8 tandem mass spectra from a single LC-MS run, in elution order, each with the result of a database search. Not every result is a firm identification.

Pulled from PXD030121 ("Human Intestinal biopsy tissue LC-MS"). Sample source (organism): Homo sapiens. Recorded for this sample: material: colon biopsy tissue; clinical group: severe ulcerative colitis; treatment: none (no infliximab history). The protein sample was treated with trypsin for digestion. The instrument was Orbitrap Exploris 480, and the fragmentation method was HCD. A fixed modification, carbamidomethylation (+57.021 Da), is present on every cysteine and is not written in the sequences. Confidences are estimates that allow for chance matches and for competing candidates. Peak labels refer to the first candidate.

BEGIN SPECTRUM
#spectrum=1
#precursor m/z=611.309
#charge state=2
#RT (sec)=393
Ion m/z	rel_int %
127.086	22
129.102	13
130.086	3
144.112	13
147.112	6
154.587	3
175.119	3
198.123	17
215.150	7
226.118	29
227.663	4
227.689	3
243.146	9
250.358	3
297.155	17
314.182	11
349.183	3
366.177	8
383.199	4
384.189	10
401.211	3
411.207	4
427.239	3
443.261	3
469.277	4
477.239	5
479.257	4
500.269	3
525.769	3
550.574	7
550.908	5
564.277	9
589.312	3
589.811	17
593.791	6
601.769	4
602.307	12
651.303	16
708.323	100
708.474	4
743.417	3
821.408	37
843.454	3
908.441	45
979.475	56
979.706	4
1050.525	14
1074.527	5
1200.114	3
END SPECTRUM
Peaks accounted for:
- 175.119: y1
- 349.183: y3
- 477.239: y4
- 564.277: y5
- 651.303: y6
- 708.323: y7
- 821.408: y8
- 411.207: y8^2
- 908.441: y9
- 979.475: y10
- 1050.525: y11
- 525.769: y11^2
- 243.146: b2
- 314.182: b3
- 401.211: b4
- 226.118: b2-NH3
- 297.155: b3-NH3
- 383.199: b4-H2O
- 384.189: b4-NH3
- 144.112: a1
- 215.150: a2
- 602.307: precursor-H2O^2
Leading candidate: K[Carbamyl]AASLGSSQSSR (confidence 0.85); or something unlisted (confidence 0.15)
Formula: C47H84N18O20
Cleavages seen: 10 of 11
Organism: Homo sapiens
Residues the ladder does not order: none

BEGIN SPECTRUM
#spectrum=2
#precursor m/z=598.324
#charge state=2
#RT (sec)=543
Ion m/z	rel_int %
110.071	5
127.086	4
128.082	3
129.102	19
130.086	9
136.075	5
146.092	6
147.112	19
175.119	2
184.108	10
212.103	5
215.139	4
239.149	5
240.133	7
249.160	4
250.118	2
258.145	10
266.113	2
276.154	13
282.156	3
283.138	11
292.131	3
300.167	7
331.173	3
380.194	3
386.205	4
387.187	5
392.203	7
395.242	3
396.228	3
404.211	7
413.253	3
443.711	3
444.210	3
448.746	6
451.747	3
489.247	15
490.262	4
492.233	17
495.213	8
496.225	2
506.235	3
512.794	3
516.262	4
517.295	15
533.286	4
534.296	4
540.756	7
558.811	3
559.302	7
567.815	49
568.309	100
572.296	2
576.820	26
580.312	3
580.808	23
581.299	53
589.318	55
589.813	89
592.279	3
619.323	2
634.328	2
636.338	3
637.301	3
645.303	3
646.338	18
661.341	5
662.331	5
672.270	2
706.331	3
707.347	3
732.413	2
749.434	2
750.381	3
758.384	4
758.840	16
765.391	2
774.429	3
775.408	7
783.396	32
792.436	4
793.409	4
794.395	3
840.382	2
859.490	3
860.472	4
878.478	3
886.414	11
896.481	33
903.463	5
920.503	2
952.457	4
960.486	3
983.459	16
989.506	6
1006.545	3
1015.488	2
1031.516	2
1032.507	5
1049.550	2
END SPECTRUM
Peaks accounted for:
- 147.112: y1
- 276.154: y2
- 404.211: y3
- 517.295: y4
- 646.338: y5
- 783.396: y6
- 392.203: y6^2
- 896.481: y7
- 448.746: y7^2
- 534.296: y8^2
- 300.167: b2
- 413.253: b3
- 792.436: b6
- 920.503: b7
- 1049.550: b8
- 129.102: y1-H2O
- 130.086: y1-NH3
- 258.145: y2-H2O
- 386.205: y3-H2O
- 387.187: y3-NH3
- 765.391: y6-H2O
- 878.478: y7-H2O
- 282.156: b2-H2O
- 283.138: b2-NH3
- 395.242: b3-H2O
- 396.228: b3-NH3
- 533.286: b4-NH3
- 661.341: b5-H2O
- 662.331: b5-NH3
- 331.173: b5-H2O^2
- 774.429: b6-H2O
- 775.408: b6-NH3
- 903.463: b7-NH3
- 451.747: b7-H2O^2
- 1031.516: b8-H2O
- 1032.507: b8-NH3
- 516.262: b8-H2O^2
- 589.318: precursor-H2O^2
- 589.813: precursor-NH3^2
- 380.194: LHE internal
- 110.071: imm. H
Leading candidate: QK[Carbamyl]LHELQEK (confidence 0.90)
Formula: C51H86N16O17
Cleavages seen: 8 of 8
Organism: Homo sapiens
Residues the ladder does not order: none

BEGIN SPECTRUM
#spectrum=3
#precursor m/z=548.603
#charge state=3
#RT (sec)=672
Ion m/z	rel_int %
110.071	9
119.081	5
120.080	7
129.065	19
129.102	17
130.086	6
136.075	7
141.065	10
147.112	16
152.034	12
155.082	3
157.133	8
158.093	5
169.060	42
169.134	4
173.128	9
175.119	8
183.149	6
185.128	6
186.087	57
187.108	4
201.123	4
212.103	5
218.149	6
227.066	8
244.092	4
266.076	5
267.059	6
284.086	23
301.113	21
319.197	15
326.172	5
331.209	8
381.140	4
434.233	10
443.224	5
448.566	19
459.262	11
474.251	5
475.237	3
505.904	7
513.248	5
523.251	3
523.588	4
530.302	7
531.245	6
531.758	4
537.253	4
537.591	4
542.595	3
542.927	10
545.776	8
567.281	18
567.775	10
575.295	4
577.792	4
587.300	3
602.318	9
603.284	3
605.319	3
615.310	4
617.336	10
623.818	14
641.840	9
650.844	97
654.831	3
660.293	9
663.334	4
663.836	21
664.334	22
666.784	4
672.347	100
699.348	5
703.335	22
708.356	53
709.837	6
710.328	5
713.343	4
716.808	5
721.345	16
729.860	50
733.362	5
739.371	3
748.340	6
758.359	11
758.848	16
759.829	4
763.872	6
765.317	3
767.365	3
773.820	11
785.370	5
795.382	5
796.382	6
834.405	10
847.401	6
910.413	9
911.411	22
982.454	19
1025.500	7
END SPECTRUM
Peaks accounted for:
- 147.112: y1
- 218.149: y2
- 319.197: y3
- 605.319: y5
- 474.251: y8^2
- 531.758: y9^2
- 567.281: y10^2
- 623.818: y11^2
- 672.347: y12^2
- 448.566: y12^3
- 729.860: y13^2
- 186.087: b2
- 301.113: b3
- 129.102: y1-H2O
- 130.086: y1-NH3
- 201.123: y2-NH3
- 523.251: y9-NH3^2
- 615.310: y11-NH3^2
- 663.334: y12-H2O^2
- 663.836: y12-NH3^2
- 721.345: y13-NH3^2
- 785.370: y14-NH3^2
- 169.060: b2-NH3
- 284.086: b3-NH3
- 381.140: b4-NH3
- 158.093: a2
- 542.595: precursor-H2O^3
- 542.927: precursor-NH3^3
- 157.133: LA-CO internal
- 185.128: LA internal
- 244.092: QD internal
- 326.172: DPL internal
- 664.334: y12-NH3^2 isotope
Leading candidate: GQDPLADRGEK[Carbamyl]DTAK (confidence 0.85); or something unlisted (confidence 0.15)
Formula: C66H110N22O27
Cleavages seen: 10 of 14
Organism: Homo sapiens
Residues the ladder does not order: G1-Q2, R8-E10, K11-D12

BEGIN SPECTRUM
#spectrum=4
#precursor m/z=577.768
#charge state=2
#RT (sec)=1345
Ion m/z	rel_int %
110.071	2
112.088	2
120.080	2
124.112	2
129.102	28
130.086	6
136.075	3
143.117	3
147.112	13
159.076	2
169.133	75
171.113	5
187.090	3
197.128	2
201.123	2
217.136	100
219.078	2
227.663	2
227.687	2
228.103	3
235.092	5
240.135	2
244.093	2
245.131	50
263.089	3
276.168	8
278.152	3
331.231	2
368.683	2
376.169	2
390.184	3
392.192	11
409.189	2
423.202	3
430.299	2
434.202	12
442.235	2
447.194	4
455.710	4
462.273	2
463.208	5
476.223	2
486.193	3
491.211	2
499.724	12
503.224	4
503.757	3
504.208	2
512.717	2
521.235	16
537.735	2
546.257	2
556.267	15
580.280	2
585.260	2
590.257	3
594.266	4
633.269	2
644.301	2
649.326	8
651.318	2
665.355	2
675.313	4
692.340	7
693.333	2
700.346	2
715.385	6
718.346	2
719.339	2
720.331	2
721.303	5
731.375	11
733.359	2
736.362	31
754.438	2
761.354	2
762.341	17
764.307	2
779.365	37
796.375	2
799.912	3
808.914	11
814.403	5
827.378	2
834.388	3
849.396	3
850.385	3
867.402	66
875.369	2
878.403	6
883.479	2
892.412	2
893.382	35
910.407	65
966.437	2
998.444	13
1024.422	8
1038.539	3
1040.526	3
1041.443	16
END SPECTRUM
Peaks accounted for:
- 147.112: y1
- 278.152: y2
- 392.192: y3
- 521.235: y4
- 692.340: y5
- 779.365: y6
- 390.184: y6^2
- 910.407: y7
- 455.710: y7^2
- 1041.443: y8
- 245.131: b2
- 376.169: b3
- 463.208: b4
- 129.102: y1-H2O
- 130.086: y1-NH3
- 503.224: y4-H2O
- 504.208: y4-NH3
- 675.313: y5-NH3
- 761.354: y6-H2O
- 762.341: y6-NH3
- 893.382: y7-NH3
- 447.194: y7-NH3^2
- 1024.422: y8-NH3
- 512.717: y8-NH3^2
- 217.136: a2
- 219.078: MS internal
- 235.092: MM-CO internal
- 244.093: EN internal
- 263.089: MM internal
Leading candidate: LMMSK[Carbamyl]ENMK (confidence 0.90)
Formula: C46H83N13O15S3
Cleavages seen: 8 of 8
Residues the ladder does not order: none

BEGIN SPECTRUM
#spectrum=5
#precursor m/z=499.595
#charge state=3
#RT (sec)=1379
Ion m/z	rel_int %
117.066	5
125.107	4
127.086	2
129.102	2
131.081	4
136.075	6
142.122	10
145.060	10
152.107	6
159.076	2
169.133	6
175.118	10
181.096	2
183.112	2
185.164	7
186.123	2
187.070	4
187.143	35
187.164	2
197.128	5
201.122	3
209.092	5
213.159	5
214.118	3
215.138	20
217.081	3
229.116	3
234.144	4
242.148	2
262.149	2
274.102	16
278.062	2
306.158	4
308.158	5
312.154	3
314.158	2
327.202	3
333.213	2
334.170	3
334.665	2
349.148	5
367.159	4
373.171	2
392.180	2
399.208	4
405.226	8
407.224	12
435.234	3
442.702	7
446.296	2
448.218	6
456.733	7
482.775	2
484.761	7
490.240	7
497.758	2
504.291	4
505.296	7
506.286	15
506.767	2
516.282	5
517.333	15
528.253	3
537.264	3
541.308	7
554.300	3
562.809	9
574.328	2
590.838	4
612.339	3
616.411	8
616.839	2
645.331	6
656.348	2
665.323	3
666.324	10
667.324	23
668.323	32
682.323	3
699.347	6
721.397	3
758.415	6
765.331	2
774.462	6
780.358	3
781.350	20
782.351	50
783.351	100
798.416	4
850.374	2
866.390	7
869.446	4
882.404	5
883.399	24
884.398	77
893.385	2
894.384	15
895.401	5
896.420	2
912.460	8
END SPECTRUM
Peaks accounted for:
- 175.118: y1
- 262.149: y2
- 399.208: y3
- 528.253: y4
- 699.347: y5
- 798.416: y6
- 912.460: y7
- 456.733: y7^2
- 562.809: y9^2
- 612.339: y10^2
- 145.060: b2
- 274.102: b3
- 373.171: b4
- 682.323: y5-NH3
- 448.218: y7-NH3^2
- 497.758: y8-NH3^2
- 554.300: y9-NH3^2
- 117.066: a2
Leading candidate: SGEVLVNVK[Carbamyl]EHSR (confidence 0.40); or something unlisted (confidence 0.60)

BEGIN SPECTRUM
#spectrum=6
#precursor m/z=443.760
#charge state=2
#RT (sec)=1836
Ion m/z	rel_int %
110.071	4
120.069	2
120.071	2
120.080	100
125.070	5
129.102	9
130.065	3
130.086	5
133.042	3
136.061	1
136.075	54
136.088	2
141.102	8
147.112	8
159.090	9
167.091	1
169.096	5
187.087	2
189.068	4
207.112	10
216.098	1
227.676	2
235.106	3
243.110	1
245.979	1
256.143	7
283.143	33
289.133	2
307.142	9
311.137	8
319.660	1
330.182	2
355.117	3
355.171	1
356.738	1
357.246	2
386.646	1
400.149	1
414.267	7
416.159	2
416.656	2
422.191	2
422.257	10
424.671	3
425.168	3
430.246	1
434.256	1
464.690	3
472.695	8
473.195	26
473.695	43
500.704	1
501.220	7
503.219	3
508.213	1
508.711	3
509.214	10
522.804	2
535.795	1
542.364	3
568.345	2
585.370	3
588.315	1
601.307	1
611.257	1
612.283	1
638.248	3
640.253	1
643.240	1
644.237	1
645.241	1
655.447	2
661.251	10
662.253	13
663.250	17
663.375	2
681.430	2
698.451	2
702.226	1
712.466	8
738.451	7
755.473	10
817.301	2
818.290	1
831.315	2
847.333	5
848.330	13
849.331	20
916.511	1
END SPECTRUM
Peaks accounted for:
- 147.112: y1
- 357.246: y3
- 414.267: y4
- 585.370: y5
- 698.451: y6
- 755.473: y7
- 189.068: b2
- 129.102: y1-H2O
- 130.086: y1-NH3
- 568.345: y5-NH3
- 681.430: y6-NH3
- 738.451: y7-NH3
Leading candidate: MGLK[Carbamyl]GPLK (confidence 0.40); or something unlisted (confidence 0.60)

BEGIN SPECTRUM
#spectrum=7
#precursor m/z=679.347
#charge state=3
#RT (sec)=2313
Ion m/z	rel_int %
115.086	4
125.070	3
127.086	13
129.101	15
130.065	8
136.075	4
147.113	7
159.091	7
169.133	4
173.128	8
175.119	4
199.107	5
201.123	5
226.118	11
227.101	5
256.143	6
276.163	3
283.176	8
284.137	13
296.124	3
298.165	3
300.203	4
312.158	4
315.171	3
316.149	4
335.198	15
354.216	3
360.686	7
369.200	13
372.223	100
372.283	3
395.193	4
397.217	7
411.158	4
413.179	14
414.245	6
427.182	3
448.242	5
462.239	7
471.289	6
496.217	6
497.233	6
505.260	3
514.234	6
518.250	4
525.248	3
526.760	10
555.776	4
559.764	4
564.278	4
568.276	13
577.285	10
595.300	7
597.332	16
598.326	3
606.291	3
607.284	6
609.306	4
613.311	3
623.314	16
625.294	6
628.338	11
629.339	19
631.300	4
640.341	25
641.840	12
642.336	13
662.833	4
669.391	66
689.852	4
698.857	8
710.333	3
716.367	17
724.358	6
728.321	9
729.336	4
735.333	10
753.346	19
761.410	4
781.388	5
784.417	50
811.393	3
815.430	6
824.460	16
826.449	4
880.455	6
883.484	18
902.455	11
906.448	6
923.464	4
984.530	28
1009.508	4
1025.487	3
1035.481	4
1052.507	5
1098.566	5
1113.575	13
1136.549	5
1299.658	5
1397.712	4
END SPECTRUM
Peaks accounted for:
- 147.113: y1
- 372.223: y3
- 471.289: y4
- 669.391: y6
- 335.198: y6^2
- 784.417: y7
- 883.484: y8
- 984.530: y9
- 1113.575: y10
- 1299.658: y11
- 698.857: y12^2
- 300.203: b2
- 414.245: b3
- 640.341: b5
- 369.200: b6^2
- 923.464: b7
- 462.239: b7^2
- 1052.507: b8
- 526.760: b8^2
- 577.285: b9^2
- 129.101: y1-H2O
- 689.852: y12-H2O^2
- 283.176: b2-NH3
- 397.217: b3-NH3
- 623.314: b5-NH3
- 312.158: b5-NH3^2
- 360.686: b6-NH3^2
- 906.448: b7-NH3
- 1035.481: b8-NH3
- 518.250: b8-NH3^2
- 568.276: b9-H2O^2
- 173.128: TV-CO internal
- 199.107: PT internal
- 201.123: TV internal
- 226.118: PQ internal
- 227.101: PE internal
- 256.143: PW-CO internal
- 284.137: PW internal
- 316.149: TVD internal
- 413.179: EPW internal
- 728.321: PWETVD internal
- 159.091: imm. W
Leading candidate: K[Carbamyl]KNPEPWETVDPTVPQK (confidence 0.50); or KK[Carbamyl]NPEPWETVDPTVPQK (confidence 0.40)
The fragments leave the site open.
Organism: Homo sapiens

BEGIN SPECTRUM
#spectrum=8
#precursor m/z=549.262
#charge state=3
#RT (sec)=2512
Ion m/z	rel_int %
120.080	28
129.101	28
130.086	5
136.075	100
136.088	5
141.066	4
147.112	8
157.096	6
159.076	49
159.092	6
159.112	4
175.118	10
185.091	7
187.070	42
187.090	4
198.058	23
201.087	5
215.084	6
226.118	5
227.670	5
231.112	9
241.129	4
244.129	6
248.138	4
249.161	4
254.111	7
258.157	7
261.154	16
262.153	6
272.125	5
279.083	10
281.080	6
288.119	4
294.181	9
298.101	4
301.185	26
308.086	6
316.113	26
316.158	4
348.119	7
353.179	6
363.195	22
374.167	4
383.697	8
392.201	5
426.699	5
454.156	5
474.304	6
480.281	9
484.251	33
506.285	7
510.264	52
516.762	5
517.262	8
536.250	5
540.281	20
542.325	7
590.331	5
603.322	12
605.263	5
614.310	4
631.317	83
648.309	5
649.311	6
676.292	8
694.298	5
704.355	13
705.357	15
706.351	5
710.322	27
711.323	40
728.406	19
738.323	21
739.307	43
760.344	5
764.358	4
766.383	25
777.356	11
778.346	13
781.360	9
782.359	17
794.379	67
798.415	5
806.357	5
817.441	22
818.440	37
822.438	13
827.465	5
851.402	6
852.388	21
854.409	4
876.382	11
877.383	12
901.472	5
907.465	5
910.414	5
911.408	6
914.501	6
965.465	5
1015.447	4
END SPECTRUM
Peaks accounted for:
- 147.112: y1
- 261.154: y2
- 739.307: y6
- 852.388: y7
- 426.699: y7^2
- 1015.447: y8
- 258.157: b2
- 484.251: b4
- 631.317: b5
- 316.158: b5^2
- 794.379: b6
- 907.465: b7
- 129.101: y1-H2O
- 130.086: y1-NH3
- 244.129: y2-NH3
- 241.129: b2-NH3
- 777.356: b6-NH3
- 603.322: a5
- 766.383: a6
- 348.119: N[Ammonia-loss]SY internal
- 374.167: PEF internal
- 120.080: imm. F
- 136.075: imm. Y
Leading candidate: TRPEFYLN[Ammonia-loss]SYMNK (confidence 0.70); or something unlisted (confidence 0.30)